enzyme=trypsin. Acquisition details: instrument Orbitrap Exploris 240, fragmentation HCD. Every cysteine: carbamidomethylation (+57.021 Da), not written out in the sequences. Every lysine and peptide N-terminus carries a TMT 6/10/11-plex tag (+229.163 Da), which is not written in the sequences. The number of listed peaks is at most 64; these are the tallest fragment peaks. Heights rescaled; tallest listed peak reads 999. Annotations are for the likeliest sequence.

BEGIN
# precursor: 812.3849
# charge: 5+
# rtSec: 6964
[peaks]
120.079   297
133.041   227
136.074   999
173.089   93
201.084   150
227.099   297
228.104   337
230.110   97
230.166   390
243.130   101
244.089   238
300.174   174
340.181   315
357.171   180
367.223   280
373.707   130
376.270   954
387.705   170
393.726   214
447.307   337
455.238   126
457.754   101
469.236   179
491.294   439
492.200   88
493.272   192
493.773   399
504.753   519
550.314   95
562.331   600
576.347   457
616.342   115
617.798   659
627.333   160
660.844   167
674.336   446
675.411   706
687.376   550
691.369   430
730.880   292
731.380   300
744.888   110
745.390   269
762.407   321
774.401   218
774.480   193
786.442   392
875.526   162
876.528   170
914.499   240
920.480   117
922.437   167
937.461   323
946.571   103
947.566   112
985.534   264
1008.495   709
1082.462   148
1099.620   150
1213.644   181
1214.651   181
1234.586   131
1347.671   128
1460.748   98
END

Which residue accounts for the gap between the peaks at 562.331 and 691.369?
gap=129.038; residue=glutamate (E); residue mass=129.043

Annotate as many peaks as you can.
{"y(1)+": 376.270, "y(2)+": 491.294, "y(3)+": 562.331, "y(4)+": 691.369, "y(5)+": 762.407, "y(6)+": 922.437, "y(7)+": 1082.462, "b(1)+": 367.223, "b(3)+": 627.333, "b(4)+": 774.401, "b(4)++": 387.705, "b(5)+": 937.461, "b(5)++": 469.236, "b(6)+": 1008.495, "b(6)++": 504.753, "b(8)+": 1234.586, "b(8)++": 617.798, "b(9)+": 1347.671, "b(9)++": 674.336, "b(10)+": 1460.748, "b(10)++": 730.880, "AE-CO internal": 173.089, "AE internal": 201.084, "PE internal": 227.099, "TQ internal": 230.110, "EL internal": 243.130, "NE internal": 244.089, "PEL internal": 340.181, "NEI internal": 357.171, "YAEQ internal": 492.200, "imm. F": 120.079, "imm. C(cam)": 133.041, "imm. Y": 136.074, "intact tag": 230.166, "b(10)++ iso1": 731.380}

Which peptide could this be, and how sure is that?
HPYFYAPELLYYAEQYNEILTQCCAEADK, probability 0.99

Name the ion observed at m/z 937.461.
m/z 937.461 is labelled b(5)+, which refers to the first 5 residues (HPYFY), charge 1+.

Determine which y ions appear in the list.
y1, y2, y3, y4, y5, y6 and y7.

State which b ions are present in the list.
b1, b3, b4, b5, b6, b8, b9 and b10.